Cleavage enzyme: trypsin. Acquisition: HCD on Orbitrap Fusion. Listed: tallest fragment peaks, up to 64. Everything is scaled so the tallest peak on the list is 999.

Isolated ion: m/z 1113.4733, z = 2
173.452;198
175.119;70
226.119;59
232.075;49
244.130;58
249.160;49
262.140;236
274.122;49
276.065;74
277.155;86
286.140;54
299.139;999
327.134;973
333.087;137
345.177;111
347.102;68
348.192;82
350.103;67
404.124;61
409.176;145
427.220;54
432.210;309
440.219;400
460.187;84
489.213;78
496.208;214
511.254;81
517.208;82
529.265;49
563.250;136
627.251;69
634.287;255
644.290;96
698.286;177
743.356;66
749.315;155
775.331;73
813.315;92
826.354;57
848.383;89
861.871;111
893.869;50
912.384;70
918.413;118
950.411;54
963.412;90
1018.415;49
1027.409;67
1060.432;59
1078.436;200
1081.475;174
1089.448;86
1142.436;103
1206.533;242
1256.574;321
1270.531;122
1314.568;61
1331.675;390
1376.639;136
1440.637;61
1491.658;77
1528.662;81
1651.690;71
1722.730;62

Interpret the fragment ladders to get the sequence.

At charge 2+, a precursor m/z of 1113.4733 gives a neutral mass of 2224.932 Da.

y ions read from the C-terminal end; the starting point is water plus a proton (19.018):
y2 262.140: +243.122 = possibly D + K, or R + S (order not shown)
y3 409.176: +147.036 = M(+15.99)
y4 496.208: +87.032 = S
y5 627.251: +131.043 = M
y6 698.286: +71.035 = A
y7 813.315: +115.029 = D
y8 912.384: +99.069 = V
y9 1027.409: +115.025 = D
y10 1142.436: +115.027 = D
y11 1270.531: +128.095 = K
y13 1440.637: +170.106 = possibly A + V, or G + L/I (order not shown)
Between the last y ion and the whole peptide (MH+): 785.30 = an unresolved gap

b ladder as read from the N-terminus, with a proton (1.007) as the base:
b2 327.134: +326.127 = tentatively Y + Y
b3 440.219: +113.085 = L/I
b4 511.254: +71.035 = A
b? 1314.568: +803.314 = an unresolved gap
b? 1528.662: +214.094 = possibly D + V (order not shown)

Between the cleavages of b 511.254 and y 1440.637, by the precursor mass: 275.06 = possibly C(+57.02) + D (order not shown)

Together the steps give {326.127}LA{275.06}{170.106}KDDVDAMSM(+15.99){243.122}, with each open stretch written as its mass. L is written for L/I.

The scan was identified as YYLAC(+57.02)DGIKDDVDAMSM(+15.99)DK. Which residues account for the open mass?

326.127 Da is YY, whose residues add up to 326.127.
275.06 Da is C(+57.02)D, whose residues add up to 275.058.
170.106 Da is GI, whose residues add up to 170.106.
243.122 Da is DK, whose residues add up to 243.122.
Whole peptide: calculated 2224.933 Da, measured 2224.932.

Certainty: 99%
Peak annotations:
internal AC(+57.02)	232.075
y2-H2O	244.130
internal YL-CO	249.160
y2	262.140
internal C(+57.02)D	276.065
internal YL	277.155
internal DGI	286.140
a2	299.139
b2	327.134
internal C(+57.02)DG	333.087
y3-CH4SO	345.177
internal AC(+57.02)D	347.102
internal YLA	348.192
internal SM(+15.99)D	350.103
internal AC(+57.02)DG	404.124
y3	409.176
y4-CH4SO	432.210
b3	440.219
internal LAC(+57.02)D	460.187
y4	496.208
b4	511.254
y5-CH4SO	563.250
y5	627.251
y6-CH4SO	634.287
y6	698.286
y7-CH4SO	749.315
y7	813.315
y8-CH4SO	848.383
y16-CH4SO++	861.871
y16++	893.869
y8	912.384
y17-CH4SO++	918.413
y17++	950.411
y9-CH4SO	963.412
y9	1027.409
y10-CH4SO	1078.436
precursor-CH4SO++	1081.475
y10	1142.436
y11-CH4SO	1206.533
y11	1270.531
b11	1314.568
y13-CH4SO	1376.639
y13	1440.637
y14-CH4SO	1491.658
b13	1528.662
y15-CH4SO	1651.690
y16-CH4SO	1722.730